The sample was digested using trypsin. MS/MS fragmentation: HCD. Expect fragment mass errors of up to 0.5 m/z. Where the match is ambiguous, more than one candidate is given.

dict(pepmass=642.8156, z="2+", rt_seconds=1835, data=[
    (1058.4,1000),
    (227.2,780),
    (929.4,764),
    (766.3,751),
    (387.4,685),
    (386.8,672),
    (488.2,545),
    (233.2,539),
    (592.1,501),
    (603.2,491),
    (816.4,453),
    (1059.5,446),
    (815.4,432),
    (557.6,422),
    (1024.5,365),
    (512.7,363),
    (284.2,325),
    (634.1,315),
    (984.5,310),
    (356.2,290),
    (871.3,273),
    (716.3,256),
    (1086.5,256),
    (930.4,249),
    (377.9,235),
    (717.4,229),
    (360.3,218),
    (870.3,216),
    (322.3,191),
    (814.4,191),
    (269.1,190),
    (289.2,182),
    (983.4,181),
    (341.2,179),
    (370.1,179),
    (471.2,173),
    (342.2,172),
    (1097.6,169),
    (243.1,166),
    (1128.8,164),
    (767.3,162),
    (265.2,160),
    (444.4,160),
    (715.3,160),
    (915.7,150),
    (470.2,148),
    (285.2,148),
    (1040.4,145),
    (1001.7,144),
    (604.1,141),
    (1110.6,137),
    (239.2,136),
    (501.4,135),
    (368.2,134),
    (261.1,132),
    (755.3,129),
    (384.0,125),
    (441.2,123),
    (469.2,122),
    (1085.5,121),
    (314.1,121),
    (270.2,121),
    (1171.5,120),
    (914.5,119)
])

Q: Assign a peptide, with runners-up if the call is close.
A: LLEYYDQAGGR (secure)

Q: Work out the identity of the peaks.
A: [(227.2, "b(2)"), (289.2, "y(3)"), (356.2, "b(3)"), (360.3, "y(4)"), (488.2, "y(5)"), (603.2, "y(6)"), (604.1, "y(6) iso1"), (634.1, "precursor-H2O^2"), (766.3, "y(7)"), (767.3, "y(7) iso1"), (929.4, "y(8)"), (930.4, "y(8) iso1"), (1040.4, "y(9)-H2O"), (1058.4, "y(9)"), (1059.5, "y(9) iso1"), (1110.6, "b(10)"), (1171.5, "y(10)")]

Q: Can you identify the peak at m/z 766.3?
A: You are looking at y(7) at m/z 766.3, which corresponds to the last 7 residues (YDQAGGR), charge 1+.

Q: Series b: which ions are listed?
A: b2, b3 and b10.

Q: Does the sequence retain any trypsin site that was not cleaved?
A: None present.